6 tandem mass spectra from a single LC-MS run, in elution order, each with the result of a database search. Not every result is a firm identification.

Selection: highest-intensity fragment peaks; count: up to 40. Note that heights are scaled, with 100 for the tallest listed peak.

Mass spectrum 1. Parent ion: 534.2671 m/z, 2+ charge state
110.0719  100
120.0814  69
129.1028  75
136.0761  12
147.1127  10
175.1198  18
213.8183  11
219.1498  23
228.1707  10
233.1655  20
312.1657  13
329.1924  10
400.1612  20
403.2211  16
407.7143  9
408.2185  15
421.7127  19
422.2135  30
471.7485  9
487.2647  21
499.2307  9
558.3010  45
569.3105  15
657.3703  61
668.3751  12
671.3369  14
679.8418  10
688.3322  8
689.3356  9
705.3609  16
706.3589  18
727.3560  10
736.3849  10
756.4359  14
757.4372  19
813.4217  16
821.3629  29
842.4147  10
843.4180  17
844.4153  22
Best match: DFHVSPTHK [leaning, 75%]
Neutral mass: 1066.520 Da
Annotated peaks:
immonium H: 110.0719
immonium F: 120.0814
y(1)-H2O: 129.1028
y(1): 147.1127
b(3): 400.1612
y(7)++: 403.2211
b(4): 499.2307
y(5): 569.3105
y(6): 668.3751

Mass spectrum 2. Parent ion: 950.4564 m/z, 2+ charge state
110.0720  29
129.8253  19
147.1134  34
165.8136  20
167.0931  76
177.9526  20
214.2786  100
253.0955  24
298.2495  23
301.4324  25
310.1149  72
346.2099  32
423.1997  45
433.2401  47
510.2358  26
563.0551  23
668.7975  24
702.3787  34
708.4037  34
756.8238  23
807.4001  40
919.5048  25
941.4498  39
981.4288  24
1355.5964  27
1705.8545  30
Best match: H[+57.0215]DLSVNEEGSQTISAQK [tentative, 45%]; or HD[+57.0215]LSVNEEGSQTISAQK [doubtful, 15%]; or [+57.0215]-HDLSVNEEGSQTISAQK [doubtful, 10%]
Neutral mass: 1898.898 Da
Annotated peaks for the leading candidate:
immonium H: 110.0720
y(1): 147.1134
a(1): 167.0931
b(2): 310.1149
y(3): 346.2099
b(3): 423.1997
y(4): 433.2401
b(4): 510.2358
b(12)-H2O++: 668.7975
prec-H2O++: 941.4498
b(8): 981.4288

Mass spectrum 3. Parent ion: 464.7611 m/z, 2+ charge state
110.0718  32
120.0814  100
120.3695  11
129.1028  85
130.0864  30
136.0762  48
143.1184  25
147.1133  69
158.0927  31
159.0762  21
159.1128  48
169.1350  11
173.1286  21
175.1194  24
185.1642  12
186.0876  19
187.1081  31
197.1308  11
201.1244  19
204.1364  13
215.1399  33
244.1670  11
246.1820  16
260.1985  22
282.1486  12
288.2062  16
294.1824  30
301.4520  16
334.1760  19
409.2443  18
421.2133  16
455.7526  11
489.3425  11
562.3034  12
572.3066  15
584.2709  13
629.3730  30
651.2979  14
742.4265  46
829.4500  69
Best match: VSGLYYVK [confident, 99%]
Elemental formula: C45H69N9O12 | Precursor mass error: +1.2 ppm | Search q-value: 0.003 | Neutral mass: 927.508 Da
Annotated peaks:
y(1)-H2O: 129.1028
y(1)-NH3: 130.0864
immonium Y: 136.0762
y(1): 147.1133
a(2): 159.1128
b(2): 187.1081
y(2): 246.1820
internal GLY: 334.1760
y(3): 409.2443
prec-H2O++: 455.7526
y(4): 572.3066
y(6): 742.4265
y(7): 829.4500

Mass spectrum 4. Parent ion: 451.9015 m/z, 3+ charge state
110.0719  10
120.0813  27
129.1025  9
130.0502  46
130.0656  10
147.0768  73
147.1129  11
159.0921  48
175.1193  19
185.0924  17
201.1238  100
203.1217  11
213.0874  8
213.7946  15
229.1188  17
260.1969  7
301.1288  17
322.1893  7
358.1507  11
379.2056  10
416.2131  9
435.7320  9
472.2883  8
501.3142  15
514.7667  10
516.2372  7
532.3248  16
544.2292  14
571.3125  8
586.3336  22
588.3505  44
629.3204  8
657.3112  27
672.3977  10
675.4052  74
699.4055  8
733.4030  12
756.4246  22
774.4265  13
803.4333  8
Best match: DPITGHNSPLFR [fairly confident, 95%]
Elemental formula: C60H92N18O18 | Precursor mass error: -0.8 ppm | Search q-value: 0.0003 | Neutral mass: 1352.683 Da | Peptide ends: one end was not made by the enzyme
Annotated peaks:
immonium H: 110.0719
immonium F: 120.0813
y(1): 175.1193
a(2): 185.0924
b(2): 213.0874
y(2): 322.1893
y(7)++: 435.7320
y(9)++: 514.7667
y(4): 532.3248
y(10)++: 571.3125
y(6): 733.4030

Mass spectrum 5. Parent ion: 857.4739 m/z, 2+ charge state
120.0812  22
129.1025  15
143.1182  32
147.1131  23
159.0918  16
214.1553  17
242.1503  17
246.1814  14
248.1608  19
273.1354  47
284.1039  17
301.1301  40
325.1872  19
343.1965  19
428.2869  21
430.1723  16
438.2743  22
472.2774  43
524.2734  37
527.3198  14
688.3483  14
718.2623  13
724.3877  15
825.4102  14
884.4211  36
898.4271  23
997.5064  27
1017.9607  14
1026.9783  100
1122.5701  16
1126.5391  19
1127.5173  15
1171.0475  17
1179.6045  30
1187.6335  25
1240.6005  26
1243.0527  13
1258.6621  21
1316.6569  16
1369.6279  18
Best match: [+57.0215]-IATLASSLEGGQTPIAK [doubtful, 35%]
Neutral mass: 1712.933 Da
Annotated peaks:
y(1)-H2O: 129.1025
a(1): 143.1182
y(1): 147.1131
a(2): 214.1553
b(2): 242.1503
b(3)-H2O: 325.1872
b(3): 343.1965
y(4): 428.2869
b(4)-H2O: 438.2743
b(5): 527.3198
y(12): 1187.6335
y(13): 1258.6621

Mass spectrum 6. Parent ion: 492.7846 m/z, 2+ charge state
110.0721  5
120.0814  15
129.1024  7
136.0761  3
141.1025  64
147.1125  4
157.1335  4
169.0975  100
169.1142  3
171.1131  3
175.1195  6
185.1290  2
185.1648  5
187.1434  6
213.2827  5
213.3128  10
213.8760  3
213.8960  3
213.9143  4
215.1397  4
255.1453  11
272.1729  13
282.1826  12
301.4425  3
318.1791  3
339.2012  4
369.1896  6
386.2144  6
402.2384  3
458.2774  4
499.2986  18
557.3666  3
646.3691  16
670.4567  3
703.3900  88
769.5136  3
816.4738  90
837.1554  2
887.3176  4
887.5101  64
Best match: PALGFINPR [confident, 99%]
Elemental formula: C46H73N13O11 | Precursor mass error: -0.6 ppm | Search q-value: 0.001 | Neutral mass: 983.555 Da | Peptide ends: one end was not made by the enzyme
Annotated peaks:
immonium F: 120.0814
a(2): 141.1025
internal AL-CO: 157.1335
b(2): 169.0975
internal LG: 171.1131
y(1): 175.1195
internal AL: 185.1290
y(2)-NH3: 255.1453
y(2): 272.1729
b(3): 282.1826
internal LGF: 318.1791
b(4): 339.2012
y(3)-NH3: 369.1896
y(3): 386.2144
y(4): 499.2986
y(5): 646.3691
y(6): 703.3900
y(7): 816.4738
y(8): 887.5101

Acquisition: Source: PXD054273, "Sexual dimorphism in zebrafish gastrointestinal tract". organism=Danio rerio. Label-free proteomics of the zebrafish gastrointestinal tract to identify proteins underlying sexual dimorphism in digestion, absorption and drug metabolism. GI tract homogenized in 1% SDS with sonication; proteins run ~2 cm into 12% SDS-PAGE, in-gel reduction, alkylation and trypsin digestion; peptides extracted with formic acid/acetonitrile; label-free LC-MS/MS on Q Exactive HF. Recorded for this sample: material: gastrointestinal tract. The digest was prepared with trypsin. Instrument used: Q Exactive HF. Fragmentation used: HCD.